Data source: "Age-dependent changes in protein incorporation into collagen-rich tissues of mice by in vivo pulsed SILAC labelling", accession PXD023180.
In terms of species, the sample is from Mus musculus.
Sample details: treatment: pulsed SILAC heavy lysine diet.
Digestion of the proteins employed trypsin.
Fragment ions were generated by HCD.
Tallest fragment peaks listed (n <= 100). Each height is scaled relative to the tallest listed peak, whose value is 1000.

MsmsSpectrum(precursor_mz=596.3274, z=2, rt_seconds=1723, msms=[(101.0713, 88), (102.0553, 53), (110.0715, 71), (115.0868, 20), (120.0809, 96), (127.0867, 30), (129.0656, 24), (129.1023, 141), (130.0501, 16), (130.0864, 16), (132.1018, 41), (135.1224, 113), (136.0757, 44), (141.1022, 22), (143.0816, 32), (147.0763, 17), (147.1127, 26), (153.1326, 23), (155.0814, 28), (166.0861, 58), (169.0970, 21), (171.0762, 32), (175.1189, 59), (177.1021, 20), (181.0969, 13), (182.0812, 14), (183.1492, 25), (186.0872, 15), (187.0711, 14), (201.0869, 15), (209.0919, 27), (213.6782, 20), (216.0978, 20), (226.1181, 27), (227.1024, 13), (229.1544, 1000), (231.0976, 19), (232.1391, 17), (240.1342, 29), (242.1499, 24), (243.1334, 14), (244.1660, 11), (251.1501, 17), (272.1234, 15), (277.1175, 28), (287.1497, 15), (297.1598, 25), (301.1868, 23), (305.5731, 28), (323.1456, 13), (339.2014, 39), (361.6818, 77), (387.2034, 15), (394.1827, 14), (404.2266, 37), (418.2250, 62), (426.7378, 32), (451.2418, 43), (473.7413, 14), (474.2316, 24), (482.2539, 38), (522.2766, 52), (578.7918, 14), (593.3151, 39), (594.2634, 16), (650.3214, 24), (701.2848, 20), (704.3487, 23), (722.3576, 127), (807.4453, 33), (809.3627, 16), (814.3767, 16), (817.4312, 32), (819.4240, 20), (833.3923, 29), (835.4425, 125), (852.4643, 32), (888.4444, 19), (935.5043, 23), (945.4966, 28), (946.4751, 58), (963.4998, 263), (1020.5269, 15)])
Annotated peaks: {"101.0713": "imm(Q)", "102.0553": "imm(E)", "110.0715": "imm(H)", "115.0868": "int AA-CO", "132.1018": "y1", "143.0816": "int AA", "169.0970": "b2-NH3", "186.0872": "int GQ", "201.0869": "int AE", "226.1181": "int QP", "229.1544": "y2", "242.1499": "int IQ", "243.1334": "int EI", "272.1234": "int AAE", "297.1598": "b6²⁺", "323.1456": "int GQH", "339.2014": "y3-H2O", "361.6818": "b7²⁺", "394.1827": "int GQHA", "418.2250": "b8²⁺", "451.2418": "b4", "473.7413": "b9-NH3²⁺", "482.2539": "b9²⁺", "522.2766": "b5", "593.3151": "b6", "704.3487": "b7-H2O", "722.3576": "b7", "807.4453": "a8", "817.4312": "b8-H2O", "835.4425": "b8", "935.5043": "a9", "945.4966": "b9-H2O", "946.4751": "b9-NH3", "963.4998": "b9"}
Ranked matches:
  KGQHAAEIQPL [0.99]
Formula: C52H86N16O16 | Share of listed intensity explained: 64% | Bonds covered: 7 of 10 | Protein match: Myoglobin (Mb, P04247) | Residues: 80-90 | Organism: Mus musculus | Termini: one end was not made by the enzyme | Residues whose order the peaks leave open: K1-H4